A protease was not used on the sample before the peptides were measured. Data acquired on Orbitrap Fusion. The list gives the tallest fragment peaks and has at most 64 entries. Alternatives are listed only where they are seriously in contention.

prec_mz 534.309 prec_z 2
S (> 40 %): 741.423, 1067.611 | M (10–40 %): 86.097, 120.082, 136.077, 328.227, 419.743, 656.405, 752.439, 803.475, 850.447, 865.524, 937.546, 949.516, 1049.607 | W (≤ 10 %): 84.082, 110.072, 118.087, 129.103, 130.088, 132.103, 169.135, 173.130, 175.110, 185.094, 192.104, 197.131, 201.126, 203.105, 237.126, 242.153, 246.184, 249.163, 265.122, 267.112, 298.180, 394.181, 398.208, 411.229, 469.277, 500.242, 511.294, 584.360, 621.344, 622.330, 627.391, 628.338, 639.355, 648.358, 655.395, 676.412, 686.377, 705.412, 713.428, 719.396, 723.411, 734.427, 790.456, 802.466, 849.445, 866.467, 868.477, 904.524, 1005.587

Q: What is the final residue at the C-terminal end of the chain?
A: Leucine or isoleucine, i.e. L/I.

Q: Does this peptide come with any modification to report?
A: No, none to report.

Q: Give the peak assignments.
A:
| m/z | ion |
|---|---|
| 132.103 | y1 +I |
| 398.208 | y3 +HE |
| 511.294 | y4 +L |
| 639.355 | y5 +Q |
| 752.439 | y6 +L |
| 865.524 | y7 +I |
| 203.105 | b2 +TT |
| 621.344 | y5-18 |
| 622.330 | y5-17 |
| 734.427 | y6-18 |
| 185.094 | b2-18 |
| 298.180 | b3-18 |
| 790.456 | b7-17 |
| 175.110 | a2 |
| 86.097 | imm L/I |
| 110.072 | imm H |

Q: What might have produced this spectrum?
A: TTILQLHEI
Assignment confidence: 99%
Competing matches: nothing close

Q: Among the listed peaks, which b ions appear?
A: b2.

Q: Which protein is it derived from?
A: E3 ubiquitin-protein ligase UBR4 (UBR4, Q5T4S7), residues 1107 to 1115.